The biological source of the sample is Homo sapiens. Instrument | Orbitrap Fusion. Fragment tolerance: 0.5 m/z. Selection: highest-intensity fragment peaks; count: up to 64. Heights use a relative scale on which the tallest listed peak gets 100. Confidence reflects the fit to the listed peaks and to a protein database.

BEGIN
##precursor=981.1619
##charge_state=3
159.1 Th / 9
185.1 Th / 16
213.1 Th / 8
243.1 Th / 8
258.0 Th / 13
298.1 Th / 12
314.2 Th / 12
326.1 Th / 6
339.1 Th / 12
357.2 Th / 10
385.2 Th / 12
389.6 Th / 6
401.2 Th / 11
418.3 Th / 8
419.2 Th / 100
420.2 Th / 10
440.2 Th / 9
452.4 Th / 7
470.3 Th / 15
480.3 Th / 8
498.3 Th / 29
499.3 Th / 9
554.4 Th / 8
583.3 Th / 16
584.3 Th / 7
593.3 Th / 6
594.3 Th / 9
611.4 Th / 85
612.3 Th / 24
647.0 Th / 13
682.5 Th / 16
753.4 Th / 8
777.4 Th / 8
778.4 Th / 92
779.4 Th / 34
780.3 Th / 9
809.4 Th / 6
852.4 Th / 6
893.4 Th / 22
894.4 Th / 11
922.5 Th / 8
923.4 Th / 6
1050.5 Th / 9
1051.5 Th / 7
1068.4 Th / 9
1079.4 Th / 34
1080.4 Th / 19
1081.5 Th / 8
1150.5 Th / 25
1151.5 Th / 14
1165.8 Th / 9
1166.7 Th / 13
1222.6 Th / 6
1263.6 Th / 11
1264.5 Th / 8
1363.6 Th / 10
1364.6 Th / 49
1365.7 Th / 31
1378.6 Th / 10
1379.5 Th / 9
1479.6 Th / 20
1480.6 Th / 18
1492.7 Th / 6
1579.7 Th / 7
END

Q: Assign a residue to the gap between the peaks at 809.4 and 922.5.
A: The step is 113.1; leucine or isoleucine (L/I) has residue mass 113.1 and matches it.

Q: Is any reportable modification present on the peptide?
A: Yes, this peptide carries a heavy SILAC label on R27.

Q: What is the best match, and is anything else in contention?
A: LPDTALPTLQNGAAVTDLAWDPFDPHR(+10.01) [99%]

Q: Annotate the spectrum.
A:
159.1 → Imm-W
185.1 → y1
298.1 → a3
326.1 → b3
389.6 → y6²⁺
401.2 → y3-H2O
419.2 → y3
420.2 → y3 iso1
470.3 → a5
480.3 → b5-H2O
498.3 → b5
499.3 → b5 iso1
611.4 → b6 or b12²⁺
647.0 → b13²⁺
682.5 → b14²⁺
778.4 → y6
779.4 → y6 iso1
809.4 → b8
893.4 → y7
894.4 → y7 iso1
922.5 → b9
1050.5 → b10
1051.5 → b10 iso1
1079.4 → y8
1080.4 → y8 iso1
1150.5 → y9
1151.5 → y9 iso1
1222.6 → y22²⁺
1263.6 → y10
1264.5 → y10 iso1
1363.6 → b14
1378.6 → y11
1379.5 → y11 iso1
1479.6 → y12
1480.6 → y12 iso1

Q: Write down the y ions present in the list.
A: y1, y3, y6, y7, y8, y9, y10, y11, y12 and y22.

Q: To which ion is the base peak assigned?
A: m/z 419.2 is labelled y3, which refers to the last 3 residues (PHR), charge 1+.

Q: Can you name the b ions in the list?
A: b3, b5, b8, b9, b10, b13 and b14.